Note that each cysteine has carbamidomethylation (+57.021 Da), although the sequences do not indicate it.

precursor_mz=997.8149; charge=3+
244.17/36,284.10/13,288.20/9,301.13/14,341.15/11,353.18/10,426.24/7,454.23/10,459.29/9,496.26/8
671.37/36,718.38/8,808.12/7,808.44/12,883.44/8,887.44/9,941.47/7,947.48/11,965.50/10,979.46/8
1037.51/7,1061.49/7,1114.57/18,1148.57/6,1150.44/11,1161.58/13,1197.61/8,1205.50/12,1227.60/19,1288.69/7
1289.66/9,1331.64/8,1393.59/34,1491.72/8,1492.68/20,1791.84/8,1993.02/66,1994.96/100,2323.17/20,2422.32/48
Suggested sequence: WNLDNQVLAFGQLVSTSNTYEDHDPK
How sure: 0.90
Elemental formula: C132H195N35O45; Intensity explained: 24%; Backbone bonds with an ion: 7 of 25; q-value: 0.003; Protein match: Thiamine pyrophosphokinase (tpk1, Q5XJQ1); Residues: 202-227; Measured neutral mass: 2990.423 Da
Assignments: 244.17 = y2; 284.10 = b2-NH3; 301.13 = b2; 496.26 = y4; 965.50 = b8-H2O; 1037.51 = b9-NH3; 1061.49 = y19++; 1205.50 = y10; 1393.59 = y12; 1492.68 = y13

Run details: Source species: Danio rerio. Experimental condition: material: regenerating mandible tissue. Proteins were cut into peptides with trypsin. Measurements were performed with Q Exactive HF as the instrument. Fragment peaks have been charge-reduced to 1+ wherever their charge could be determined.